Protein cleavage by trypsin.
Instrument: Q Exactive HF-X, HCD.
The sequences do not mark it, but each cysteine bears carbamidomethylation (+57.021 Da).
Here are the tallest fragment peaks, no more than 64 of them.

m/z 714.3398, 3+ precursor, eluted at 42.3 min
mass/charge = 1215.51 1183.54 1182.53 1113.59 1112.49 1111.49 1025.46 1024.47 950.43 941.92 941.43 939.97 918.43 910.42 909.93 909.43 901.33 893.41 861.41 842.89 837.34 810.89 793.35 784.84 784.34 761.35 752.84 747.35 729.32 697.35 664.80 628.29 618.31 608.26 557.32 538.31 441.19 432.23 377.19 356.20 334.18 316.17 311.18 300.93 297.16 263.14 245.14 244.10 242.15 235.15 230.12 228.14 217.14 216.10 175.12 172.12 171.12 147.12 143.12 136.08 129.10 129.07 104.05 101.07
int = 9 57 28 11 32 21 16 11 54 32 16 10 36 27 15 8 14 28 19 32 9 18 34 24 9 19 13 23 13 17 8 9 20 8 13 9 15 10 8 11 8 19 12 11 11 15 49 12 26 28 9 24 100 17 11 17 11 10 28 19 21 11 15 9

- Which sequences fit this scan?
  AGINTVQELADKSEEDM(ox)M(ox)K
Match confidence: 0.99

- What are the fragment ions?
  a2	101.07
imm. M	104.05
b2	129.07
y1-H2O	129.10
y1	147.12
b3	242.15
b4	356.20
y3-CH4SO	377.19
y3	441.19
b6-H2O	538.31
y10++	608.26
y11++	664.80
y12++	729.32
y13-CH4SO++	761.35
y13-H2O++	784.34
y13-NH3++	784.84
y13++	793.35
y14-CH4SO++	810.89
y7-CH4SO	837.34
y14++	842.89
y15-CH4SO++	861.41
y15++	893.41
y16-CH4SO++	918.43
y16-H2O++	941.43
y16-NH3++	941.92
y16++	950.43
y10	1215.51